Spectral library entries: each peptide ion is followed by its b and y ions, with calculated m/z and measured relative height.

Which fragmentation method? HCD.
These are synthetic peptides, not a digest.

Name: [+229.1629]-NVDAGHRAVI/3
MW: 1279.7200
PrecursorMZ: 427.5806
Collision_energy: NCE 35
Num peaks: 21
132.102 140 y(1)
231.170 30 y(2)
298.187 150 y(5)(2+)
326.698 80 y(6)(2+)
344.213 539 b(1)
362.217 70 y(7)(2+)
412.217 20 b(6)(2+)
443.282 509 b(2)
458.309 150 y(4)
469.264 40 y(9)(2+)
490.267 360 b(7)(2+)
525.786 270 b(8)(2+)
558.308 999 b(3)
575.320 120 b(9)(2+)
595.367 160 y(5)
629.346 70 b(4)
652.389 270 y(6)
686.367 120 b(5)
723.426 150 y(7)
823.426 10 b(6)
838.453 40 y(8)

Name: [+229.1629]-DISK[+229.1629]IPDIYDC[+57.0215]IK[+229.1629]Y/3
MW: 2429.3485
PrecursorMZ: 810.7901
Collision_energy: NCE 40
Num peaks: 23
345.197 350 b(1)
451.789 529 b(4)(2+)
458.281 130 b(2)
508.331 340 b(5)(2+)
539.339 310 y(2)
545.313 100 b(3)
556.858 20 b(6)(2+)
614.371 999 b(7)(2+)
652.423 80 y(3)
670.913 90 b(8)(2+)
752.445 40 b(9)(2+)
809.958 200 b(10)(2+)
812.454 220 y(4)
889.974 50 b(11)(2+)
902.571 120 b(4)
927.481 120 y(5)
1015.655 80 b(5)
1043.587 30 y(13)(2+)
1090.544 110 y(6)
1203.628 100 y(7)
1227.735 60 b(7)
1318.655 20 y(8)
1415.708 150 y(9)

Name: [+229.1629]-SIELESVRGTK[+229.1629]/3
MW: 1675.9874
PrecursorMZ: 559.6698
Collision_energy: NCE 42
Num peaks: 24
317.202 500 b(1)
345.727 70 y(4)(2+)
376.276 360 y(1)
395.261 80 y(5)(2+)
430.286 330 b(2)
438.777 450 y(6)(2+)
477.323 160 y(2)
503.298 40 y(7)(2+)
534.345 689 y(3)
559.329 999 b(3)
559.840 210 y(8)(2+)
572.332 90 b(8)(2+)
624.361 70 y(9)(2+)
651.367 30 b(10)(2+)
672.413 380 b(4)
680.904 90 y(10)(2+)
690.446 20 y(4)
801.456 280 b(5)
876.546 20 y(6)
888.488 140 b(6)
987.556 30 b(7)
1005.589 30 y(7)
1118.673 20 y(8)
1247.716 20 y(9)

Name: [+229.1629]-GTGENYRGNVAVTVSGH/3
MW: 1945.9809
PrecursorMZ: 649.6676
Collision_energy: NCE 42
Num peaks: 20
156.077 999 y(1)
213.098 270 y(2)
287.192 30 b(1)
300.130 150 y(3)
388.239 30 b(2)
399.199 20 y(4)
445.261 20 b(3)
500.246 20 y(5)
504.259 30 b(7)(2+)
574.303 100 b(4)
589.791 160 b(9)(2+)
639.325 170 b(10)(2+)
674.844 300 b(11)(2+)
688.346 90 b(5)
724.378 120 b(12)(2+)
774.902 90 b(13)(2+)
824.436 30 b(14)(2+)
851.410 40 b(6)
867.952 20 b(15)(2+)
1348.681 20 b(11)

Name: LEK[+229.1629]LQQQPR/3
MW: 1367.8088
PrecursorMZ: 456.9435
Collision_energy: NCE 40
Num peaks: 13
175.119 679 y(1)
243.134 350 b(2)
272.172 779 y(2)
300.700 200 b(3)(2+)
400.230 230 y(3)
528.289 999 y(4)
563.848 420 y(7)(2+)
600.392 899 b(3)
628.370 300 y(8)(2+)
656.347 629 y(5)
713.476 80 b(4)
769.432 290 y(6)
841.534 30 b(5)

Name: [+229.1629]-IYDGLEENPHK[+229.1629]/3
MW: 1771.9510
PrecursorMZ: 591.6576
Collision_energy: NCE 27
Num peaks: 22
257.171 217 y(2)(2+)
305.697 999 y(3)(2+)
343.254 36 b(1)
362.719 144 y(4)(2+)
376.276 289 y(1)
427.240 144 y(5)(2+)
491.761 36 y(6)(2+)
506.318 12 b(2)
513.335 205 y(2)
576.814 180 y(8)(2+)
610.387 409 y(3)
621.345 156 b(3)
634.328 12 y(9)(2+)
678.366 120 b(4)
699.349 48 b(10)(2+)
715.859 36 y(10)(2+)
724.430 48 y(4)
791.450 193 b(5)
853.473 12 y(5)
920.493 205 b(6)
1049.535 156 b(7)
1163.578 217 b(8)

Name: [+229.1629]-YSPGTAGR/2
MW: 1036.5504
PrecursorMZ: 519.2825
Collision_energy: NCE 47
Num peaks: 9
175.119 999 y(1)
232.140 150 y(2)
303.178 210 y(3)
393.234 509 b(1)
480.266 739 b(2)
558.299 370 y(6)
634.340 390 b(4)
645.331 250 y(7)
735.387 250 b(5)

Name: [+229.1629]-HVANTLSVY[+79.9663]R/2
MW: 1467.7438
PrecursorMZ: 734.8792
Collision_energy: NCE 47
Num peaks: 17
175.119 569 y(1)
367.229 999 b(1)
376.716 80 b(5)(2+)
418.149 120 y(2)
466.298 300 b(2)
517.217 50 y(3)
537.335 150 b(3)
604.249 90 y(4)
651.378 160 b(4)
717.333 50 y(5)
752.425 70 b(5)
818.381 30 y(6)
865.509 20 b(6)
932.424 20 y(7)
952.541 20 b(7)
1003.461 40 y(8)
1102.529 30 y(9)

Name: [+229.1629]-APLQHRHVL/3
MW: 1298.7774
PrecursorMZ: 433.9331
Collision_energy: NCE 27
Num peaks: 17
132.102 50 y(1)
231.170 90 y(2)
301.207 200 b(1)
331.198 80 y(5)(2+)
368.229 30 y(3)
388.734 20 b(5)(2+)
395.228 20 y(6)(2+)
398.260 30 b(2)
466.785 240 b(6)(2+)
500.296 40 y(8)(2+)
511.344 190 b(3)
524.330 80 y(4)
535.314 999 b(7)(2+)
584.849 120 b(8)(2+)
639.403 80 b(4)
661.389 180 y(5)
789.448 40 y(6)